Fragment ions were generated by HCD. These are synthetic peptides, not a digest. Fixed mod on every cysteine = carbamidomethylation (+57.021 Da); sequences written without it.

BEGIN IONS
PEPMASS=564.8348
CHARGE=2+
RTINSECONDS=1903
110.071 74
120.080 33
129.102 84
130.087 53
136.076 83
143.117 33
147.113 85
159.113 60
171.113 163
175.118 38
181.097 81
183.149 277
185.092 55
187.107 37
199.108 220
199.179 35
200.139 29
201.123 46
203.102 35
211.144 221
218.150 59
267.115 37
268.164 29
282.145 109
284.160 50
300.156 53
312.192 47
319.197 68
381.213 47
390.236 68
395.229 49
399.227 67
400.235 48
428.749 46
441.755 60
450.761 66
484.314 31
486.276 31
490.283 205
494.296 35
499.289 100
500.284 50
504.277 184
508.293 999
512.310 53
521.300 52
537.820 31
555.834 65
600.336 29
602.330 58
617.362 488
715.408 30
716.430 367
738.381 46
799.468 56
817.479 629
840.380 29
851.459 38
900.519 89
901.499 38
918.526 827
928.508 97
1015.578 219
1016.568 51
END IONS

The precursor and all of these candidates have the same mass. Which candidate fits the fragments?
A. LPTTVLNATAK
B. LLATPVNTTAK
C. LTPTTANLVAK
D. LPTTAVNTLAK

Pick A, LPTTVLNATAK. Matched b and y ion counts: 14 for A, 5 for B, 7 for C and 9 for D.

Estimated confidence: near certain, 99%
Explained peaks:
y(1): 147.113
y(2): 218.150
y(3): 319.197
y(4): 390.236
y(5): 504.277
y(6): 617.362
y(7): 716.430
y(8): 817.479
y(9): 918.526
y(10): 1015.578
y(10)^2: 508.293
b(2): 211.144
b(3): 312.192
b(5): 512.310
y(1)-H2O: 129.102
y(1)-NH3: 130.087
y(2)-H2O: 200.139
y(2)-NH3: 201.123
y(6)-NH3: 600.336
y(8)-H2O: 799.468
y(8)-H2O^2: 400.235
y(9)-H2O: 900.519
y(9)-NH3: 901.499
y(9)-H2O^2: 450.761
y(10)-H2O^2: 499.289
b(4)-H2O: 395.229
b(5)-H2O: 494.296
a(2): 183.149
a(5): 484.314
precursor-H2O^2: 555.834
int. PT-CO: 171.113
int. PT-H2O: 181.097
int. TT-H2O: 185.092
int. PT: 199.108
int. TT: 203.102
int. PTT-H2O: 282.145
int. PTT: 300.156
int. PTTV: 399.227